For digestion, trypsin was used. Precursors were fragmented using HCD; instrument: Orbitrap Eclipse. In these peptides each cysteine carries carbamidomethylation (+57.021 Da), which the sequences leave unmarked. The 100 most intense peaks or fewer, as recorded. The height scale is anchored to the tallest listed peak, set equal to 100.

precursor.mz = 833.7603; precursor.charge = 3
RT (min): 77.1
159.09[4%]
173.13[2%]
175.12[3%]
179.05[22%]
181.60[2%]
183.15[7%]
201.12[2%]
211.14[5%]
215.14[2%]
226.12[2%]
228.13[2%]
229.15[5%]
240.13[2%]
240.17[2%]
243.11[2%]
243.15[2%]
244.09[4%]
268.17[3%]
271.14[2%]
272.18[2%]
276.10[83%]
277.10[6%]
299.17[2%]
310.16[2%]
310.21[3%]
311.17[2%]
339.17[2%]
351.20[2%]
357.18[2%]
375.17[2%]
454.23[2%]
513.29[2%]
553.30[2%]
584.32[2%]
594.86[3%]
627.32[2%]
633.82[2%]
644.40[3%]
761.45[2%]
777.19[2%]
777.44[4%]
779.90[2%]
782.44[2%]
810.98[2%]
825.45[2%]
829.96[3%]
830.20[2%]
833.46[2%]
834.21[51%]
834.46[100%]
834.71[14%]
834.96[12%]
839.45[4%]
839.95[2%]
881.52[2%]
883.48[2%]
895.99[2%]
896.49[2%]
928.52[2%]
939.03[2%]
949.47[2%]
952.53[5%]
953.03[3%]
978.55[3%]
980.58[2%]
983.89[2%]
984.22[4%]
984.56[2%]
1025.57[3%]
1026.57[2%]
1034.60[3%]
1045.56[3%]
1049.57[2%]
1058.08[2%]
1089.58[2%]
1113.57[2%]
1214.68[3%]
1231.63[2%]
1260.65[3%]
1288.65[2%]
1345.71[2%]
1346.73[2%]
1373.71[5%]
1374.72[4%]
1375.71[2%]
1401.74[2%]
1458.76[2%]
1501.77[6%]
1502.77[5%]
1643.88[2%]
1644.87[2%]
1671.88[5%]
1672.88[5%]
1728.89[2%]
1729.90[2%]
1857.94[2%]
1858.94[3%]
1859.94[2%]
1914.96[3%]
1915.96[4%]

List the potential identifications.
GGGVWGLCAVRFIQGLGEGPIVPC (confidence 99%)

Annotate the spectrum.
159.09 = Imm-W, 179.05 = y1, 183.15 = int(PI-CO), 211.14 = int(PI), 228.13 = int(GLG), 243.15 = a4, 244.09 = int(GEG), 268.17 = int(GPI), 271.14 = b4, 276.10 = y2, 277.10 = y2 13C, 299.17 = int(IQG), 310.21 = int(PIV), 357.18 = int(GLGE), 375.17 = y3, 627.32 = b7, 779.90 = b15^2, 949.47 = b19-NH3^2, 1113.57 = b11, 1260.65 = b12, 1373.71 = b13, 1374.72 = b13 13C, 1501.77 = b14, 1502.77 = b14 13C, 1643.88 = a16, 1671.88 = b16, 1672.88 = b16 13C, 1728.89 = b17, 1729.90 = b17 13C, 1857.94 = b18, 1858.94 = b18 13C, 1859.94 = b18 13C2, 1914.96 = b19, 1915.96 = b19 13C